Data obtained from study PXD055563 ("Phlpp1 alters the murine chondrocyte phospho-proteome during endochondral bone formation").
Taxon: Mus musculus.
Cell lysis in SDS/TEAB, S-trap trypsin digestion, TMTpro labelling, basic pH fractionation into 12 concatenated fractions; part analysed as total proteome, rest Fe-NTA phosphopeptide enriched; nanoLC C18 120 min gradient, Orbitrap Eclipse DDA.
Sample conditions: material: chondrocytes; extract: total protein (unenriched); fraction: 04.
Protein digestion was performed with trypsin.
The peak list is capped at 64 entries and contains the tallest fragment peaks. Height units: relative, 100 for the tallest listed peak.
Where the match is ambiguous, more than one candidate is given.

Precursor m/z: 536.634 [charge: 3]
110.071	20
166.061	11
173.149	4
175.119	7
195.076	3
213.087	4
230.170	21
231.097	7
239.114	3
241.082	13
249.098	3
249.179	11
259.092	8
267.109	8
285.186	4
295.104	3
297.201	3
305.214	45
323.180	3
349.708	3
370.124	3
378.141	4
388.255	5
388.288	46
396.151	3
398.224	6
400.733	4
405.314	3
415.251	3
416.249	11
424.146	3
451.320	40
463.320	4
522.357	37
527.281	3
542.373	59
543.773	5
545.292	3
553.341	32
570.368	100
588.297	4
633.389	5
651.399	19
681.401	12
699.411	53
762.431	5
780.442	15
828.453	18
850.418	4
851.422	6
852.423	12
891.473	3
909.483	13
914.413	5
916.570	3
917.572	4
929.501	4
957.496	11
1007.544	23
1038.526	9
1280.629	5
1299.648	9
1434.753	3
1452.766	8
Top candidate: K[TMTpro]HEEEEAK[TMTpro]
Reliability: 0.95
Modifications: a TMTpro tag on K1 and a TMTpro tag on K8
Elemental formula: C57[13C]14H116N14[15N]4O23
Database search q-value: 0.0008
Source protein: Proteasome subunit alpha type-4 (Psma4, Q9R1P0)
Residues: 239-246
Precursor neutral mass: 1606.880 Da
Peaks accounted for: 110.07 [H immonium], 231.10 [int EE-CO], 239.11 [int HE-CO], 241.08 [int EE-H2O], 249.10 [int HE-H2O], 259.09 [int EE], 267.11 [int HE], 305.21 [tag ion], 378.14 [int HEE-H2O], 396.15 [int HEE], 405.31 [a1], 451.32 [y1], 522.36 [y2], 542.37 [a2], 543.77 [b6++], 553.34 [b2-NH3], 570.37 [b2], 588.30 [y7++], 633.39 [y3-H2O], 651.40 [y3], 681.40 [b3-H2O], 699.41 [b3], 762.43 [y4-H2O], 780.44 [y4], 828.45 [b4], 891.47 [y5-H2O], 909.48 [y5], 929.50 [a5], 957.50 [b5], 1038.53 [y6]